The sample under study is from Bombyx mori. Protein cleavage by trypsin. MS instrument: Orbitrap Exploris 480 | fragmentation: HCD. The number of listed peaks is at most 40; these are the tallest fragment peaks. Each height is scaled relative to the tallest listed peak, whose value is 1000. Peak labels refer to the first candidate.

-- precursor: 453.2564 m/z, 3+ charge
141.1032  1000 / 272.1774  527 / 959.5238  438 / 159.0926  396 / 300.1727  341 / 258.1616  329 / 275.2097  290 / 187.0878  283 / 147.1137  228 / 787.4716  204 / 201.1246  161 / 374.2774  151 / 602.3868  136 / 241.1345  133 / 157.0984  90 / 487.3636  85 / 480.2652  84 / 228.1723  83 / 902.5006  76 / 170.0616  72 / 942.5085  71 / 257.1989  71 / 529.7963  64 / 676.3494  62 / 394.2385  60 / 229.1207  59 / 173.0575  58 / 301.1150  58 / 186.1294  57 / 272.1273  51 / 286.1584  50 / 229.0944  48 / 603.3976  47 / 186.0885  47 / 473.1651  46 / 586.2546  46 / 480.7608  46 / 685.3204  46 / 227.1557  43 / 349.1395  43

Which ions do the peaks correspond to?
147.1137 y(1)+ +K | 275.2097 y(2)+ +K | 374.2774 y(3)+ +V | 487.3636 y(4)+ +I | 602.3868 y(5)+ +D | 787.4716 y(7)+ +GQ | 394.2385 y(7)++ | 902.5006 y(8)+ +N[Deamidated] | 959.5238 y(9)+ +G | 480.2652 y(9)++ | 529.7963 y(10)++ +V | 300.1727 b(2)+ +LW | 257.1989 y(2)-H2O+ | 272.1774 a(2)+ | 157.0984 internal-VG | 173.0575 internal-GN[Deamidated] | 186.0885 internal-GQ | 201.1246 internal-DI-CO | 228.1723 internal-VK | 229.1207 internal-DI | 258.1616 internal-WV-CO | 272.1273 internal-VGN[Deamidated] | 286.1584 internal-WV | 301.1150 internal-N[Deamidated]GQ | 159.0926 imm(W)

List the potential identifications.
LWVGN[Deamidated]GQDIVKK
Confidence in the match: 0.99
Alternatives: n/a